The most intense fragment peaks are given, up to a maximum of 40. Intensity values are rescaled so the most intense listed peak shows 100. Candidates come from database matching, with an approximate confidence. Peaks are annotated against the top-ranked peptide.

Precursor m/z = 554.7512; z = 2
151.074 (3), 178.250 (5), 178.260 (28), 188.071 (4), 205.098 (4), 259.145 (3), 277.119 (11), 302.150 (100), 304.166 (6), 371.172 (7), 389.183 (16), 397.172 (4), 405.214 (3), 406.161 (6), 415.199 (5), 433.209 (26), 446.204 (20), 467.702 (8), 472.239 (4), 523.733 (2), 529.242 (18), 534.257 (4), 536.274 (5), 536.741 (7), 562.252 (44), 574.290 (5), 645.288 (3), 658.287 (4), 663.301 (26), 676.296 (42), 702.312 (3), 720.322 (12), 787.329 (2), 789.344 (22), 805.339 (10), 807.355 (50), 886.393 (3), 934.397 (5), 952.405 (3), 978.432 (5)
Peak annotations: 205.10 [y1+], 433.21 [b4+], 562.25 [b5+], 676.30 [b6+], 529.24 [y4-H2O+], 415.20 [b4-H2O+], 658.29 [b6-H2O+], 886.39 [b8-H2O+], 405.21 [a4+], 534.26 [a5+]
Proposed sequence: ADFVENVEW
Match confidence: medium, 80%

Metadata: The sample is from Homo sapiens. Experimental condition: material: brain tumor tissue; clinical group: medulloblastoma; extract: HLA class I immunoprecipitation (W6/32). Undigested sample; no protease applied. Run on Orbitrap Fusion Lumos, fragmented with CID.